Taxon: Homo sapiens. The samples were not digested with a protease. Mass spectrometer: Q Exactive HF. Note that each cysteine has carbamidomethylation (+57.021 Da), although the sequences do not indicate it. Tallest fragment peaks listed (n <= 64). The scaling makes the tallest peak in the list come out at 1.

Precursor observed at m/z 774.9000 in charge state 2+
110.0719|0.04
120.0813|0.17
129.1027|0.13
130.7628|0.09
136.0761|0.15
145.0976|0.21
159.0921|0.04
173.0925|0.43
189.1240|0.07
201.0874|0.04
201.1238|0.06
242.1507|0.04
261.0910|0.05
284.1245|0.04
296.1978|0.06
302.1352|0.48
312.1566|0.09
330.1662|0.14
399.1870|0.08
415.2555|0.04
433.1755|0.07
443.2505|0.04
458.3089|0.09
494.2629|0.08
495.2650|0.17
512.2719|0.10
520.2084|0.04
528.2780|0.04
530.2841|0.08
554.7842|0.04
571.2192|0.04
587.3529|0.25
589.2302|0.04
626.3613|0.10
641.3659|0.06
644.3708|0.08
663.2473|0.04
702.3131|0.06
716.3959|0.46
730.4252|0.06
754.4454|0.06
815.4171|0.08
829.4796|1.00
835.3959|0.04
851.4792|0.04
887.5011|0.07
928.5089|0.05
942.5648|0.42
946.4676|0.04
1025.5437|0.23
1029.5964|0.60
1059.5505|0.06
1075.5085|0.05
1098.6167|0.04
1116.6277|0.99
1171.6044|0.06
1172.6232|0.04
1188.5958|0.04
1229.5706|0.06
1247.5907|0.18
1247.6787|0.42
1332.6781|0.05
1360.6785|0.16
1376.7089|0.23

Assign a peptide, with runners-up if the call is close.
TAEMSSILEERILG
Conf.: 99%

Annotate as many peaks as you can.
mz,ion
829.4796,y7
1116.6277,y10
1029.5964,y9
302.1352,b3
716.3959,y6
173.0925,b2
942.5648,y8
1247.6787,y11
587.3529,y5
1376.7089,y12
145.0976,a2
1247.5907,b11
1360.6785,b12
458.3089,y4
433.1755,b4
189.1240,y2
201.1238,internal-SI
702.3131,b7-H2O
1332.6781,a12
261.0910,internal-EM
201.0874,internal-AE
528.2780,internal-LEER
443.2505,internal-SILE
284.1245,b3-H2O
1098.6167,y10-H2O
520.2084,b5
589.2302,b6-H2O

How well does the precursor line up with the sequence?
The calculated m/z equals 774.9005; accordingly, the error equals -0.7 ppm.

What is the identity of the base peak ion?
m/z 829.4796 is due to y7, that is, the last 7 residues (LEERILG), charge 1+.